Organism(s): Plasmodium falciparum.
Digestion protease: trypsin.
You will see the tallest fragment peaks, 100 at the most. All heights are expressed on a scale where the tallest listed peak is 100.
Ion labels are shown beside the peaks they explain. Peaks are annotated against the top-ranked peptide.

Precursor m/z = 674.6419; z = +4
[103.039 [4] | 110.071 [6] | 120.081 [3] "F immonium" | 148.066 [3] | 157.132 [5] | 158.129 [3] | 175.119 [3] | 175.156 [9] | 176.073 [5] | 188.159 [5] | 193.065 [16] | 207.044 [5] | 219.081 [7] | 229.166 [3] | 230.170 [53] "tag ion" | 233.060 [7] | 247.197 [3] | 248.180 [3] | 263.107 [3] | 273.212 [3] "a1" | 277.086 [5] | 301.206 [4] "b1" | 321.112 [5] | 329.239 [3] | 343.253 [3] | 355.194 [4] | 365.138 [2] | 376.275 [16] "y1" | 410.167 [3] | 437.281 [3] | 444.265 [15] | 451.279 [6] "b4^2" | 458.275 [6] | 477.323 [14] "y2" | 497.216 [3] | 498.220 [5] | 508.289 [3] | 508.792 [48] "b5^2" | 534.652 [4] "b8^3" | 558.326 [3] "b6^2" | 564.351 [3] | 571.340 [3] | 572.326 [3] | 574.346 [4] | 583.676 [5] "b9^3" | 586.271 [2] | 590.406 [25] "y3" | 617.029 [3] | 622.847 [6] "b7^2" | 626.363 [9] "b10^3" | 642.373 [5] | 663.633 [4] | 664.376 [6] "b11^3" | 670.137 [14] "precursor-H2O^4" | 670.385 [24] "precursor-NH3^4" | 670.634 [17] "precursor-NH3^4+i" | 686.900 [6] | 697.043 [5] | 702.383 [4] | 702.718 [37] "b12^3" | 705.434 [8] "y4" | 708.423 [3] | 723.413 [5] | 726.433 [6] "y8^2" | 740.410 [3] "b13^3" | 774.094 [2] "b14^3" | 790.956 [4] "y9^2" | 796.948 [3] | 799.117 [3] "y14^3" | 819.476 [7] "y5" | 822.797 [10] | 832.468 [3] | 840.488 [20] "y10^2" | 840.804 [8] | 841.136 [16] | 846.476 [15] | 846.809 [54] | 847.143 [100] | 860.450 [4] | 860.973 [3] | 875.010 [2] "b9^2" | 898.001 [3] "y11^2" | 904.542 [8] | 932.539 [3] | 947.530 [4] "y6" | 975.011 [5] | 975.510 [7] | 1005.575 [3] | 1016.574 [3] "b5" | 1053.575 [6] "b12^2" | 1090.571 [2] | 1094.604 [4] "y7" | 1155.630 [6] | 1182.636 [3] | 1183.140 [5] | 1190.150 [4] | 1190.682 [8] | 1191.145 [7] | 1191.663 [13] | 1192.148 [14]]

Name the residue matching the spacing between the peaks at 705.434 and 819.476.
Gap of 114.042 observed, consistent with residue mass 114.043 for asparagine (N).

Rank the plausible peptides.
1. [TMT6plex]-ANK[TMT6plex]EDVEK[TMT6plex]FQNDLTK[TMT6plex] (99%)

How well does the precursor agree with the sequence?
The m/z should be 674.6414 in theory, so the error is +0.8 ppm.

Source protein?
Phosphoglycerate kinase (PGK, P27362), residues 141 to 155.